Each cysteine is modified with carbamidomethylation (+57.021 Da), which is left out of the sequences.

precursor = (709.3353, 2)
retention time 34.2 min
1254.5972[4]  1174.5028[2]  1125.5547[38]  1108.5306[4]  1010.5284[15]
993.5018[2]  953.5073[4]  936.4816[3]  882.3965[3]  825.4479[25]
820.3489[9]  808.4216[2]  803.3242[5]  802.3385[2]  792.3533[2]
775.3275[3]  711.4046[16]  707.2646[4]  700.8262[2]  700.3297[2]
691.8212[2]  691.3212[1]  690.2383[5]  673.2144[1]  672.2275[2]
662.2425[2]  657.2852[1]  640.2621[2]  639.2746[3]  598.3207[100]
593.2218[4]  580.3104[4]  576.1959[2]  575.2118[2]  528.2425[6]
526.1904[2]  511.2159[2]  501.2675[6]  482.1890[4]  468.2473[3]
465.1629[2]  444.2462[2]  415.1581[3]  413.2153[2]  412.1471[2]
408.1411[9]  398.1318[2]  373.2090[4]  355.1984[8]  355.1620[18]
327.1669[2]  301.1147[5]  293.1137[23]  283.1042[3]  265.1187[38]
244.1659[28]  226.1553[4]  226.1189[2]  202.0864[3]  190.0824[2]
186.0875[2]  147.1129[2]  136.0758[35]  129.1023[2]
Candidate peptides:
#1 YEDGQNLPGAEPK [secure]
PTMs: none
Matched intensity: 91%
Cleavages seen: 12 of 12
Peak labels: 129.1023 (y1-H2O), 136.0758 (imm. Y), 147.1129 (y1), 186.0875 (int. GQ), 226.1189 (int. PGA), 226.1553 (y2-H2O), 244.1659 (y2), 265.1187 (a2), 293.1137 (b2), 301.1147 (int. DGQ), 355.1620 (int. PGAE), 355.1984 (y3-H2O), 373.2090 (y3), 408.1411 (b3), 413.2153 (int. GQNL), 415.1581 (int. DGQN), 444.2462 (y4), 465.1629 (b4), 468.2473 (y9-H2O++), 501.2675 (y5), 575.2118 (b5-H2O), 576.1959 (b5-NH3), 580.3104 (y6-H2O), 593.2218 (b5), 598.3207 (y6), 690.2383 (b6-NH3), 700.3297 (p-H2O++), 700.8262 (p-NH3++), 707.2646 (b6), 711.4046 (y7), 792.3533 (a7), 802.3385 (b7-H2O), 803.3242 (b7-NH3), 808.4216 (y8-NH3), 820.3489 (b7), 825.4479 (y8), 936.4816 (y9-NH3), 953.5073 (y9), 993.5018 (y10-NH3), 1010.5284 (y10), 1108.5306 (y11-NH3), 1125.5547 (y11), 1174.5028 (b11), 1254.5972 (y12)

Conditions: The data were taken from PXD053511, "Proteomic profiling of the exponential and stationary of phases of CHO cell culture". Source species: Cricetulus griseus. Sample details: strain: CHO-K1GS (non-antibody producing); material: cell pellet; medium: CD FortiCHO with 4 mM L-glutamine; treatment: cycloheximide before harvest; dose: 100 µg/ml for 5 min; time: 96 h (exponential phase). The proteins had been digested by trypsin. Instrument = Orbitrap Eclipse; fragmentation = HCD.